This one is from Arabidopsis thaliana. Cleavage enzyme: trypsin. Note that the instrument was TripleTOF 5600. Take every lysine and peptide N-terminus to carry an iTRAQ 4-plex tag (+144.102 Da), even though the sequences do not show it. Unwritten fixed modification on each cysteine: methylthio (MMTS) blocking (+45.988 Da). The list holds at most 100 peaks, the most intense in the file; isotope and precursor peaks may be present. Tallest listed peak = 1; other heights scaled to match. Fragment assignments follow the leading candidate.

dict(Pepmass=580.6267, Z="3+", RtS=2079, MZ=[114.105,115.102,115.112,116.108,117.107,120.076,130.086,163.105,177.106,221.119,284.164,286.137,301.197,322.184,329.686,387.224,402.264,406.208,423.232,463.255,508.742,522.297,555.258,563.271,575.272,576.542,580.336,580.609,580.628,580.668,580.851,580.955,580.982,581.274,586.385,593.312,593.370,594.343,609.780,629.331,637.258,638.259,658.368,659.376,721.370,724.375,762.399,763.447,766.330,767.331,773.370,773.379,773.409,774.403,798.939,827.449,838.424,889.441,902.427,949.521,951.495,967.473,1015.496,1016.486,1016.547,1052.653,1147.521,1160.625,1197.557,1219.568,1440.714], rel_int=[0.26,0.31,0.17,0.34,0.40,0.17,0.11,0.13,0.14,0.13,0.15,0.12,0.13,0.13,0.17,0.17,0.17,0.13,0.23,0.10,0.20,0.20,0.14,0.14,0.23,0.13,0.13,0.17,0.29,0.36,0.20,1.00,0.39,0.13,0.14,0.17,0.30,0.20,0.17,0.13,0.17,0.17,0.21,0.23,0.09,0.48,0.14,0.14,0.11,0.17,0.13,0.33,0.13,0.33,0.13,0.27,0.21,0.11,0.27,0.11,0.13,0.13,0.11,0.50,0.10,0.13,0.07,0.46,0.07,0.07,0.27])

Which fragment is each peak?
m/z 322.184: y2 +FR
m/z 423.232: y3 +T
m/z 522.297: y4 +V
m/z 724.375: y6 +MA
m/z 838.424: y7 +N
m/z 967.473: y8 +E
m/z 658.368: b4
m/z 329.686: b4++
m/z 773.379: b5 +D
m/z 902.427: b6 +E
m/z 1016.486: b7 +N
m/z 508.742: b7++
m/z 1147.521: b8 +M
m/z 609.780: b9++ +A
m/z 406.208: y3-NH3
m/z 402.264: a2
m/z 114.105: tag reporter
m/z 115.102: tag reporter
m/z 115.112: tag reporter
m/z 116.108: tag reporter
m/z 117.107: tag reporter

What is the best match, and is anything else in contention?
#1 REIDDENMAVTFR | 0.99

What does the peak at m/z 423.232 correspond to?
Ion y3 is the peak at m/z 423.232: the last 3 residues (TFR), charge 1+.

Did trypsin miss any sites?
No cut occurred after R1, so the count is 1.

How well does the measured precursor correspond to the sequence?
theoretical_mz=580.6216; error=+8.8 ppm.